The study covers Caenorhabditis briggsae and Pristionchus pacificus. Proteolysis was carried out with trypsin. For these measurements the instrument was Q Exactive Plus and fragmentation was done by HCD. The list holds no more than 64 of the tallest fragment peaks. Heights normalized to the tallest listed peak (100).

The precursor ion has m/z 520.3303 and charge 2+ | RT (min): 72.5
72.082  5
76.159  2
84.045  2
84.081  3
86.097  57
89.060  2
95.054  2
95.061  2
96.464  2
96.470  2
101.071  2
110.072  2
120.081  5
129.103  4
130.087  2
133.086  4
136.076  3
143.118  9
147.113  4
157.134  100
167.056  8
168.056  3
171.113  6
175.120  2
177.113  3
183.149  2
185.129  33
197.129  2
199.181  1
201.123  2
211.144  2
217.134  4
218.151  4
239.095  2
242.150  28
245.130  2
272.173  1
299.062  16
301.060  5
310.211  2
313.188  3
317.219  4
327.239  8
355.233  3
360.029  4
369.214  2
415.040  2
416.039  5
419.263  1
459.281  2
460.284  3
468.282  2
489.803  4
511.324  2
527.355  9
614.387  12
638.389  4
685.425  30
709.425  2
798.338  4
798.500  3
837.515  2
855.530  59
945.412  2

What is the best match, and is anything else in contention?
AIGLASPLVAK
Certainty: 0.99

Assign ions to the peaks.
a2+: 157.13
y9+: 855.53
immonium L/I: 86.10
b2+: 185.13
y7+: 685.43
b3+: 242.15
y6+: 614.39
internal-IG-CO: 143.12
y5+: 527.36
a4+: 327.24
internal-IG: 171.11
immonium V: 72.08
y1+: 147.11
y3+: 317.22
y2+: 218.15
y1-H2O+: 129.10
immonium K-NH3: 84.08
b4+: 355.23
y1-NH3+: 130.09
internal-PLV: 310.21
internal-PL: 211.14
y2-NH3+: 201.12
precursor-H2O++: 511.32
internal-PL-CO: 183.15
y9-H2O+: 837.52
internal-LASP: 369.21
y9-H2O++: 419.26

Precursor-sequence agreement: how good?
Computed m/z 520.3291, giving +2.2 ppm error.

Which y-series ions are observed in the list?
y1, y2, y3, y5, y6, y7 and y9.

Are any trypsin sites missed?
Zero.